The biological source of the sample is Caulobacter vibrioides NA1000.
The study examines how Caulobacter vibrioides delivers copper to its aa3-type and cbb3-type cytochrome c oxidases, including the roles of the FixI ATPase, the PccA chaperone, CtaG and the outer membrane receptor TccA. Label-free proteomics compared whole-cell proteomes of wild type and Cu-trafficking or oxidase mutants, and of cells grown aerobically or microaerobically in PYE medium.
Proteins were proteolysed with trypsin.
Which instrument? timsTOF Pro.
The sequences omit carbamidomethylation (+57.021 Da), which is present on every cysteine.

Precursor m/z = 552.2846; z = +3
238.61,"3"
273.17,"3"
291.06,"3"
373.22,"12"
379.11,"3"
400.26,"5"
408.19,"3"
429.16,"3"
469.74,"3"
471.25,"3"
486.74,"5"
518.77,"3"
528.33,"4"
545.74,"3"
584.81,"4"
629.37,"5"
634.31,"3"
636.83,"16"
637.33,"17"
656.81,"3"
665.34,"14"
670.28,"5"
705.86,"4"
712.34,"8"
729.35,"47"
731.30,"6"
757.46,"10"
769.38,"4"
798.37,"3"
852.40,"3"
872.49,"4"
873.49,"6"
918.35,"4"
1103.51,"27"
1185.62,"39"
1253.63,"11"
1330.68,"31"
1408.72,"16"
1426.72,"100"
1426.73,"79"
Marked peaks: internal-PSED 429.16, y4 528.33, y10-NH3^2 584.81, y5 629.37, y11^2 636.83, y11^2 isotope 637.33, y12^2 665.34, y6 757.46, y14-H2O^2 769.38, y7 872.49, y10 1185.62, y13-H2O 1408.72, y13 1426.73
Top hit: VEPGSPSEDKTQKPR (99%)
Formula: C69H115N21O26; Theoretical neutral mass: 1653.8322 Da; Precursor mass error: -0.1 ppm; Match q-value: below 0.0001; Observed mass: 1653.832 Da; Residues whose order the peaks leave open: V1-E2, P6-E8, Q12-R15